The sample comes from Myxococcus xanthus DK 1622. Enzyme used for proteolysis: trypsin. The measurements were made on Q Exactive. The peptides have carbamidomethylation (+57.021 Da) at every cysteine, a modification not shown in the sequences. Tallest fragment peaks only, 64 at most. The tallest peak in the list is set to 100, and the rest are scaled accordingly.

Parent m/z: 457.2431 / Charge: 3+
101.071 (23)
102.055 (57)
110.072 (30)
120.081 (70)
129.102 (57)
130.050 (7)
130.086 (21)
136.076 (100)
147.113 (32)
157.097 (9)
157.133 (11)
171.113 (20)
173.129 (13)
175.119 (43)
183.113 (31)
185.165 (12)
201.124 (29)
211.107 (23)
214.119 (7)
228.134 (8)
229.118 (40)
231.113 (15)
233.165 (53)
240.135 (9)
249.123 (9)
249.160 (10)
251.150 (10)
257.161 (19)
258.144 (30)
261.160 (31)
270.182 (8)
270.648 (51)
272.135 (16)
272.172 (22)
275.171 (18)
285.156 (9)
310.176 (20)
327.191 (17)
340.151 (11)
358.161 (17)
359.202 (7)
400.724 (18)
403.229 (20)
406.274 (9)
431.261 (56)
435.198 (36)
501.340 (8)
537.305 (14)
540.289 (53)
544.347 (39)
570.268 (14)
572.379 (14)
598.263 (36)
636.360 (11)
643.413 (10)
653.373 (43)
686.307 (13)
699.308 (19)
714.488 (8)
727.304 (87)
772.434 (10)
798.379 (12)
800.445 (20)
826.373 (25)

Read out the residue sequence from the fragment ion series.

Taking the precursor at m/z 457.2431 with its charge of 3+, we get a neutral mass of 1368.707 Da.

Reading from the C-terminal end, the y series starts at water plus a proton (19.018):
y1 147.113: +128.095 = K
y2 275.171: +128.058 = Q
y(n) 431.261: +156.090 = possibly R, or G + V (order not shown)
y(n) 544.347: +113.086 = L/I
y(n) 643.413: +99.066 = V
Spacing between the final y ion and MH+: 726.30 = an unresolved gap

b series read N-terminus first; origin at a proton (1.007):
b2 272.135: +271.128 = possibly D + R (order not shown)
b3 435.198: +163.063 = Y
b4 598.263: +163.065 = Y
b5 727.304: +129.041 = E
b6 826.373: +99.069 = V

These singly charged ions give only part of the sequence: <271.128>YYEVL<156.090>QK. Leu and Ile weigh the same, so both are written L.

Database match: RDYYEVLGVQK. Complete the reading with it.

271.128: RD, 271.128 by calculation
156.090: GV, 156.090 by calculation
Whole peptide: calculated 1368.704 Da, measured 1368.707.

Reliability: almost certain
Marked peaks:
| m/z | ion |
|---|---|
| 101.07 | Imm-Q |
| 102.06 | Imm-E |
| 129.10 | y1-H2O |
| 130.09 | y1-NH3 |
| 136.08 | Imm-Y |
| 147.11 | y1 |
| 257.16 | y2-H2O |
| 258.14 | y2-NH3 |
| 270.18 | internal VLG |
| 272.14 | b2 |
| 275.17 | y2 |
| 285.16 | internal GVQ |
| 431.26 | y4 |
| 435.20 | b3 |
| 544.35 | y5 |
| 570.27 | a4 |
| 598.26 | b4 |
| 643.41 | y6 |
| 699.31 | a5 |
| 727.30 | b5 |
| 798.38 | a6 |
| 826.37 | b6 |